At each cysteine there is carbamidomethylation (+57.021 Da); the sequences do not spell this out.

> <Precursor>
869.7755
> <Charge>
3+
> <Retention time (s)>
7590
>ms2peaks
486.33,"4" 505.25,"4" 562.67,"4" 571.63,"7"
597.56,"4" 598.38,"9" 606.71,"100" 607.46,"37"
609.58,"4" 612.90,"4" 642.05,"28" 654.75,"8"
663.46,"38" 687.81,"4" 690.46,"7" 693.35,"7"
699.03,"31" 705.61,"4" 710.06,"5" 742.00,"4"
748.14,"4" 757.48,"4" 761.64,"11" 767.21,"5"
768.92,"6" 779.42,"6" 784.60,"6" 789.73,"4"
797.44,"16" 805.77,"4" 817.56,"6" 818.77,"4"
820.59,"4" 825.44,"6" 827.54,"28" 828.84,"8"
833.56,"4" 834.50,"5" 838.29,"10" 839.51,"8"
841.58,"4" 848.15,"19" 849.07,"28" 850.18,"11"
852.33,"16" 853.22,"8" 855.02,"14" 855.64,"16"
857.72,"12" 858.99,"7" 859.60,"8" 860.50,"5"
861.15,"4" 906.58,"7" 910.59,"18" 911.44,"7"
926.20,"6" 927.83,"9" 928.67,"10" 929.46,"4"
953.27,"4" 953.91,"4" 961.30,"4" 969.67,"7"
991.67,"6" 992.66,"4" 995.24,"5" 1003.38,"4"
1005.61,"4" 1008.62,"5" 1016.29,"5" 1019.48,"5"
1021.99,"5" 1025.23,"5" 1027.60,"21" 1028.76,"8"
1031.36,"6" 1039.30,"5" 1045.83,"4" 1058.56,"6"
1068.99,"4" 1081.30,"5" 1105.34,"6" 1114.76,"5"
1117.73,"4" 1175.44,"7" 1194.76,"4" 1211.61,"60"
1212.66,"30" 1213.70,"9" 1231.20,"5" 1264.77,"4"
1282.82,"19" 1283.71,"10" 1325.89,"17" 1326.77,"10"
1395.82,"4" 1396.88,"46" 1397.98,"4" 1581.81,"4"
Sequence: (+43.01)-ELASRNITVNAIAPGFISTDMTDK
Chance of being right: 0.70
Also possible: something unlisted, 0.30
What each peak is: 606.71 (y11 2+ or b11 2+) | 642.05 (y12 2+) | 663.46 (b12 2+) | 779.42 (y7-H2O) | 797.44 (y7) | 827.54 (b7) | 910.59 (y8) | 911.44 (y8 isotope) | 928.67 (b8) | 1027.60 (b9) | 1028.76 (b9 isotope) | 1211.61 (y11) | 1282.82 (y12) | 1283.71 (y12 isotope) | 1325.89 (b12) | 1326.77 (b12 isotope) | 1395.82 (y13) | 1396.88 (b13) | 1397.98 (b13 isotope)

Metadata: Sample organism: Bacillus subtilis subsp. subtilis str. 168. Sample details: strain: 168 trp+; material: cells; extract: Lys-C digest; method: LTQ Orbitrap Elite, CID. Fragment ions were generated by CID. Expect fragment mass errors of up to 0.5 m/z.